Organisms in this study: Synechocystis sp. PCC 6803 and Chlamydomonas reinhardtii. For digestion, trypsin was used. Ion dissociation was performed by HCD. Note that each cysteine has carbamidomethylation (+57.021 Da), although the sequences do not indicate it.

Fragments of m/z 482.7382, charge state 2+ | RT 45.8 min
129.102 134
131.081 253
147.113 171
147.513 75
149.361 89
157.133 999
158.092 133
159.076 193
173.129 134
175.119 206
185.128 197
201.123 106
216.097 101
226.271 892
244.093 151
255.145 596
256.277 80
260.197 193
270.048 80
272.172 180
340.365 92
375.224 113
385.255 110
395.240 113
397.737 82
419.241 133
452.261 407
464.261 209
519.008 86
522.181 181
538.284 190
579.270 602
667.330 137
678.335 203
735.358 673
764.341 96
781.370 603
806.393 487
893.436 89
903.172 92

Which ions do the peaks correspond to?
131.081 (a2); 158.092 (y1-NH3); 159.076 (b2); 175.119 (y1); 216.097 (internal SAG); 255.145 (y2-NH3); 272.172 (y2); 419.241 (y3); 579.270 (y4); 678.335 (y5); 735.358 (y6); 806.393 (y7); 893.436 (y8)

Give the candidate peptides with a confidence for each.
* ASAGVCFPR (0.99)

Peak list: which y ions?
y1, y2, y3, y4, y5, y6, y7 and y8.

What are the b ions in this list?
b2.